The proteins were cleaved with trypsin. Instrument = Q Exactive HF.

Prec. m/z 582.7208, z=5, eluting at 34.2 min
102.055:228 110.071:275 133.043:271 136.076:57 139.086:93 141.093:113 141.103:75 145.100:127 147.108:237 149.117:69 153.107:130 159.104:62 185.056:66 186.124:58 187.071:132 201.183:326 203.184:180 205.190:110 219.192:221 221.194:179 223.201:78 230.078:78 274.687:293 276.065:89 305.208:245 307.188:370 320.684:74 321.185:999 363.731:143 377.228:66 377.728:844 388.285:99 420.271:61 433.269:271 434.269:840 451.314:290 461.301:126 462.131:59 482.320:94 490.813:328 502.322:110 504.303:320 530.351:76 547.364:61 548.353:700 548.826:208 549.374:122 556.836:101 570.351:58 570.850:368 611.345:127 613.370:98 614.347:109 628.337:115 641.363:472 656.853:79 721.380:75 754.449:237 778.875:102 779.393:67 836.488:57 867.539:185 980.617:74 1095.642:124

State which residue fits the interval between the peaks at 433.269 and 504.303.
The step is 71.034; alanine (A) has residue mass 71.037 and matches it.

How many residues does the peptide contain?
Residues: 17.

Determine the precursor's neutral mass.
2908.568 Da, from (m/z − 1.00728) × 5.

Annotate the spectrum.
ion	m/z
y1	451.314
y2^2	274.687
y4^2	570.850
b1	433.269
b2	504.303
b3	641.363
b3^2	321.185
b4	754.449
b4^2	377.728
b5	867.539
b5^2	434.269
b6	980.617
b6^2	490.813
b7	1095.642
b8^2	628.337
b9^2	656.853
b10^2	721.380
b11^2	778.875
y3-NH3^2	482.320
a3	613.370
internal GE	187.071
internal DN	230.078
internal DC(cam)	276.065
immonium E	102.055
immonium H	110.071
immonium C(cam)	133.043
whole tag	305.208

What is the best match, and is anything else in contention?
#1 (itraq8)-QAHILLDC(cam)GEDNVC(cam)K(itraq8)PK(itraq8) 0.99

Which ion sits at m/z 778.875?
That peak, m/z 778.875, is b11^2: the first 11 residues (QAHILLDCGED), charge 2+.

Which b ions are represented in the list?
b1, b2, b3, b4, b5, b6, b7, b8, b9, b10 and b11.